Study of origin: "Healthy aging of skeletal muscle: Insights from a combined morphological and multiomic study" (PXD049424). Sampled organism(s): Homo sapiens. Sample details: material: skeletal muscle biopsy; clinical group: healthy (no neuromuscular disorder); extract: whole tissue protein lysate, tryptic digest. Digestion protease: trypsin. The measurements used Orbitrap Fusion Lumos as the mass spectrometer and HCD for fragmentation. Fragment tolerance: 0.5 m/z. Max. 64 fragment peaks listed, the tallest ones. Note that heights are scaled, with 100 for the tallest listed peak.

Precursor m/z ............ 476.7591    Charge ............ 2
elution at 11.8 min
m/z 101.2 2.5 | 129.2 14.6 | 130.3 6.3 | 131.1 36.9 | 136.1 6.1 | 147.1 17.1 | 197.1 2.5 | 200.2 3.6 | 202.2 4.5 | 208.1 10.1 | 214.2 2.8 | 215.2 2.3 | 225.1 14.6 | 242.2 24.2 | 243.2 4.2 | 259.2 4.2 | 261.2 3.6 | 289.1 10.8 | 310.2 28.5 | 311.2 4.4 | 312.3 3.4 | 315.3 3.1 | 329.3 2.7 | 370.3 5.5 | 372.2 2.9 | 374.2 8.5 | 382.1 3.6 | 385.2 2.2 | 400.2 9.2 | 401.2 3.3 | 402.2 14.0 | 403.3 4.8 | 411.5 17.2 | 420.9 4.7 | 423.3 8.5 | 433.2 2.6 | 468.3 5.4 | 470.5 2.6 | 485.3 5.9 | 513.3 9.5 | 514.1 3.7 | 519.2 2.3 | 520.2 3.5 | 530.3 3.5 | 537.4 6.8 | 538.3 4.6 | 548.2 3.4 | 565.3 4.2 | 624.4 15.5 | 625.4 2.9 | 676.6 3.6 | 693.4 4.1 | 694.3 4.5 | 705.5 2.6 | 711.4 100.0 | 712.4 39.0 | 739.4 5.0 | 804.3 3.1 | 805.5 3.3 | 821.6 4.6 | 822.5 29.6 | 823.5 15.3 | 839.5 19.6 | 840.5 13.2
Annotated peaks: 147.1 = y1 | 310.2 = y2 | 423.3 = y3 | 537.4 = y4 | 624.4 = y5 | 711.4 = y6 | 839.5 = y7 | 242.2 = b2 | 329.3 = b3 | 530.3 = b5 | 129.2 = y1-H2O | 693.4 = y6-H2O | 822.5 = y7-NH3 | 225.1 = b2-NH3 | 513.3 = b5-NH3 | 214.2 = a2 | 136.1 = imm(Y) | 514.1 = b5-NH3 M+1 | 712.4 = y6 M+1 | 823.5 = y7-NH3 M+1 | 840.5 = y7 M+1
Sequences that fit:
1) LQSSNLYK: 99%
Modifications: none
Molecular formula: C42H69N11O14
Error: +1.2 ppm
Share of listed intensity explained: 61%
Bonds covered: 7 of 7
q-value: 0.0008
Organism: Homo sapiens
Observed mass: 951.504 Da
Residues the ladder does not order: none